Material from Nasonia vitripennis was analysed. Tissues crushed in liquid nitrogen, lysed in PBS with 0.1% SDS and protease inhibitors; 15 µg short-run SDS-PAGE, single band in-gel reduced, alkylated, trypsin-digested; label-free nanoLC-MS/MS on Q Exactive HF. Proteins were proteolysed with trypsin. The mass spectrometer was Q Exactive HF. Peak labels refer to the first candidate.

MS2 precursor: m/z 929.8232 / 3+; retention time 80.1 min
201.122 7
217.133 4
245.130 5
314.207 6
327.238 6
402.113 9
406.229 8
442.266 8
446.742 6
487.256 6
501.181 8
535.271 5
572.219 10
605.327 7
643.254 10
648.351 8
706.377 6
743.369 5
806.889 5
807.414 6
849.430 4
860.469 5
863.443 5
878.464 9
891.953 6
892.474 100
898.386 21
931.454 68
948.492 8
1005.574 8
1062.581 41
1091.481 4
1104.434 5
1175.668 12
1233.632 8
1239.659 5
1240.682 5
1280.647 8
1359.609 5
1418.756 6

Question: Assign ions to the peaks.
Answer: y2-NH3 201.122 | int PF-CO 217.133 | int PF 245.130 | b3 327.238 | y4 406.229 | b4 442.266 | y8²⁺ 446.742 | int PFLE 487.256 | y5 535.271 | b5 605.327 | y6 648.351 | b6 706.377 | b14²⁺ 806.889 | b7 807.414 | b15²⁺ 863.443 | b8 878.464 | b16²⁺ 891.953 | y8 892.474 | b17²⁺ 948.492 | y9 1005.574 | y10 1062.581 | y11 1175.668 | b22-NH3²⁺ 1233.632 | y23²⁺ 1280.647 | y13 1418.756

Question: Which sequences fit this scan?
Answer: KVVDYTTAKEYADQLGIPFLETSAK
Posterior probability: 0.99

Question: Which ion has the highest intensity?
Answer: Ion: y8. m/z: 892.474. Corresponds to the last 8 residues (PFLETSAK), charge 1+.

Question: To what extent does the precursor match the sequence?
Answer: The computed m/z is 929.8199; the error is therefore +3.6 ppm.

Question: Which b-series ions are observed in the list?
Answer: b3, b4, b5, b6, b7, b8, b14, b15, b16 and b17.